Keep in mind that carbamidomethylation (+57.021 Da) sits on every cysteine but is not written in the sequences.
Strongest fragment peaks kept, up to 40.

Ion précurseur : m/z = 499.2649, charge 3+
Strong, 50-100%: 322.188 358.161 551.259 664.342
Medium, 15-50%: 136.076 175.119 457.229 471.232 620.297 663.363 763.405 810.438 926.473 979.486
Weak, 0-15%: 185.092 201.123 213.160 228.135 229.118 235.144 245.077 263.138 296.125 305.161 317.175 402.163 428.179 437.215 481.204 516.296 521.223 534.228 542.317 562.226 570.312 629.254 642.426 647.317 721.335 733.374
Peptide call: IDEIVYVINDFR
Est. probability: 98%
Elemental formula: C69H106N16O21 | Precursor error: +0.7 ppm | Explained intensity: 76% | Cleavages seen: 9 of 11 | Neutral mass: 1494.773 Da | Residues whose order the peaks leave open: I1-D2, I4-V5
Peak labels: 175.119: y1, 322.188: y2, 437.215: y3, 551.259: y4, 664.342: y5, 763.405: y6, 926.473: y7, 229.118: b2, 358.161: b3, 570.312: b5, 733.374: b6, 305.161: y2-NH3, 534.228: y4-NH3, 647.317: y5-NH3, 201.123: a2, 542.317: a5, 213.160: int. IV, 228.135: int. IN, 235.144: int. VY-CO, 245.077: int. DE, 263.138: int. VY, 457.229: int. DEIV, 136.076: immonium Y

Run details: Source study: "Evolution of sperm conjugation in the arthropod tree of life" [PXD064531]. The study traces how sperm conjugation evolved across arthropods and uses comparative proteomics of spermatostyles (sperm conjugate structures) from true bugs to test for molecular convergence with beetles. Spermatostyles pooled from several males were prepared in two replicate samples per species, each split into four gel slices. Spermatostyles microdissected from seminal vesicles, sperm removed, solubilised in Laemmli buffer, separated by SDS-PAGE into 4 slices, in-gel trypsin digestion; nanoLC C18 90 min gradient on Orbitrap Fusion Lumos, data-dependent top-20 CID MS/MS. Sample conditions: organism: Cuerna striata; material: spermatostyles (pooled from several males); extract: SDS-PAGE gel slice, in-gel tryptic digest; fraction: gel slice 4. Peptides were produced with trypsin as the protease. Mass spectrometer: Orbitrap Fusion Lumos.